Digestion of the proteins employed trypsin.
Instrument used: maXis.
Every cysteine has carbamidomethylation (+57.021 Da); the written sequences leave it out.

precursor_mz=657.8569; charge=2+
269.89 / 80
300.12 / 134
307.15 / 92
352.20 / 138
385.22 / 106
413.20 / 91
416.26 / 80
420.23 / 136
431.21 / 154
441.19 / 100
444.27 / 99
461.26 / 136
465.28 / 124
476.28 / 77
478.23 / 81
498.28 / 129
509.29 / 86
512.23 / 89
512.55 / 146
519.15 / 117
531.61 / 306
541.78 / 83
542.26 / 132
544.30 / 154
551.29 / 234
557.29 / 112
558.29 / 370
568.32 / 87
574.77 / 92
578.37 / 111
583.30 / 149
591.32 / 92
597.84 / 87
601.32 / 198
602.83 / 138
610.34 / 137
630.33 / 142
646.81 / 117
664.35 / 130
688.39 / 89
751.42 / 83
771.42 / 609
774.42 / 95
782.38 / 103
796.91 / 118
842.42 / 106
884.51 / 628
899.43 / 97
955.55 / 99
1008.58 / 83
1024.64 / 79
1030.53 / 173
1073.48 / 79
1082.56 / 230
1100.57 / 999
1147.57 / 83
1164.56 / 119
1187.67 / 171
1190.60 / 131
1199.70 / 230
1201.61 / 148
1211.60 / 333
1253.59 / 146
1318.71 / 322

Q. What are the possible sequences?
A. LTSELITHICK
Match probability: 0.99

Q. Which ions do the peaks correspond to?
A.
1100.57  y9
884.51  y7
771.42  y6
1082.56  y9-H2O
601.32  y10^2
544.30  b5
431.21  b4
1201.61  y10
352.20  int. ITH
420.23  y3
465.28  int. LITH
557.29  y4
413.20  b4-H2O
512.23  int. THIC
1008.58  b9
541.78  y9-H2O^2

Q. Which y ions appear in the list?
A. y3, y4, y6, y7, y9 and y10.